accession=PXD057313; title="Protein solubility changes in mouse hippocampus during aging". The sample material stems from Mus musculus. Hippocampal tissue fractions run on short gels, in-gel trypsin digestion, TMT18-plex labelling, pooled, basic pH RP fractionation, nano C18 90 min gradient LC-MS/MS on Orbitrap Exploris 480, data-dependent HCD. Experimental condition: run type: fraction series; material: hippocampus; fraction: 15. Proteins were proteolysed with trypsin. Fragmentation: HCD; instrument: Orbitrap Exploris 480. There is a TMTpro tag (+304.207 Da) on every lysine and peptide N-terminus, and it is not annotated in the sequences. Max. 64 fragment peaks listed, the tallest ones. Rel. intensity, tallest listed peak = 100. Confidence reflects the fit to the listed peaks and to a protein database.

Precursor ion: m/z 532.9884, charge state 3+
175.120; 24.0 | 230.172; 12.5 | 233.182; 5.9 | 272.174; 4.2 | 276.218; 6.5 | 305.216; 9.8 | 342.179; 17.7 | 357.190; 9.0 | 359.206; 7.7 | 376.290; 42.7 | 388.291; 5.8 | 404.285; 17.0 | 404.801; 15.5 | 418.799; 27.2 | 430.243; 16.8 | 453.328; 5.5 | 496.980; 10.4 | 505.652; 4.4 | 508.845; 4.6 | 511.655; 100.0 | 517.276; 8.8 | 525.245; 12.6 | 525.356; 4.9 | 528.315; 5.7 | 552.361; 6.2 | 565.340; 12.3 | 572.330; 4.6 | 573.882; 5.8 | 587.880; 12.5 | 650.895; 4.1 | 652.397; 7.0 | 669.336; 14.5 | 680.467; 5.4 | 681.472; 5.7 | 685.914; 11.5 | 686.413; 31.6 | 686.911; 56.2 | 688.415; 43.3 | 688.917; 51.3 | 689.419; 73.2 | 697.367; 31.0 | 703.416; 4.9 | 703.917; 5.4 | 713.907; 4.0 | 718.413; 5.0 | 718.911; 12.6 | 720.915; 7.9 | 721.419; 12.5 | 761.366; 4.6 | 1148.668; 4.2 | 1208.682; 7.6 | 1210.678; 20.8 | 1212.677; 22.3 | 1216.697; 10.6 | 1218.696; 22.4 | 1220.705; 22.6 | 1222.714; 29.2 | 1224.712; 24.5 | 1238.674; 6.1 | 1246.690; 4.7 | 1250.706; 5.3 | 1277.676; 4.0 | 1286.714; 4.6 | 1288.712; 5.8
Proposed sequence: VKPM[+15.9949]SAPSR [99%]
PTMs: oxidation on M4
Cleavages seen: 6 of 8
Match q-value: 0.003
Source protein: Microtubule-associated protein 4 (Map4, P27546)
Order not shown by the fragments: P3-M4, P7-S8
Fragment annotation:
- 175.12: y(1) +R
- 359.21: y(3) +PS
- 430.24: y(4) +A
- 517.28: y(5) +S
- 761.37: y(7) +PM[+15.9949]
- 404.29: b(1) +V
- 418.80: b(2)++ +K
- 342.18: y(3)-NH3
- 697.37: y(7)-CH4SO
- 376.29: a(1)
- 511.66: p-CH4SO+++
- 305.22: tag ion